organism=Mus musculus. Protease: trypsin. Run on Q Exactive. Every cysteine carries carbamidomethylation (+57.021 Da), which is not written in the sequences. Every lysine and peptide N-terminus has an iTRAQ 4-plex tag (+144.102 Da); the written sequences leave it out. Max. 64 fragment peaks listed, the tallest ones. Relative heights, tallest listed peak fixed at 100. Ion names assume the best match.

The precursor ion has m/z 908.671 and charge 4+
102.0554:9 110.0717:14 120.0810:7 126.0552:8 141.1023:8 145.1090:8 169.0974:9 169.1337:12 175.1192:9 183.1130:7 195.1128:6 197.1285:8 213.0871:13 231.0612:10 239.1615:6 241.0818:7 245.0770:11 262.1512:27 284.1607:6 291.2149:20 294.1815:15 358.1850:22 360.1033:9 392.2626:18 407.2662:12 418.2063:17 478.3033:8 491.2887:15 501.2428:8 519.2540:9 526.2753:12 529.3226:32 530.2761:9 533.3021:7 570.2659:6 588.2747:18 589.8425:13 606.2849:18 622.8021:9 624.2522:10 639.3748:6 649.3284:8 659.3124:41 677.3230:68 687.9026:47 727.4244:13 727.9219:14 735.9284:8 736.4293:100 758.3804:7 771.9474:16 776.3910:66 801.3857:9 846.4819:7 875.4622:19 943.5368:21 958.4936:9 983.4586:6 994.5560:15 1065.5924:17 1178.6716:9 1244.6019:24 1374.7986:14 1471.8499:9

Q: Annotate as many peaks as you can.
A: 102.0554 -> imm E, 110.0717 -> imm H, 141.1023 -> internal AP-CO, 145.1090 -> cleaved tag, 169.0974 -> internal AP, 169.1337 -> internal PV-CO, 195.1128 -> internal PP, 197.1285 -> internal PV, 213.0871 -> internal PD, 231.0612 -> internal DD, 245.0770 -> internal ED, 291.2149 -> y1, 294.1815 -> internal PPV, 360.1033 -> internal EDD, 392.2626 -> y2, 407.2662 -> internal PPVI, 418.2063 -> b3, 478.3033 -> internal PPVIA, 491.2887 -> y12 3+, 501.2428 -> b4-H2O, 519.2540 -> b4, 529.3226 -> y3, 533.3021 -> y8 2+, 588.2747 -> b5-H2O, 589.8425 -> y9 2+, 606.2849 -> b5, 639.3748 -> y10 2+, 649.3284 -> a6, 659.3124 -> b6-H2O, 677.3230 -> b6, 687.9026 -> y11 2+, 727.4244 -> y12-H2O 2+, 727.9219 -> y12-NH3 2+, 736.4293 -> y12 2+, 758.3804 -> b7-H2O, 771.9474 -> y13 2+, 776.3910 -> b7, 875.4622 -> b8, 958.4936 -> b9-H3PO4, 994.5560 -> y7, 1065.5924 -> y8, 1178.6716 -> y9, 1374.7986 -> y11, 1471.8499 -> y12

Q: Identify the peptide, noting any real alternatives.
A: GSETSAVVT(+79.97)EEDDDDEDAAPPVIAPRPDHTK - 99%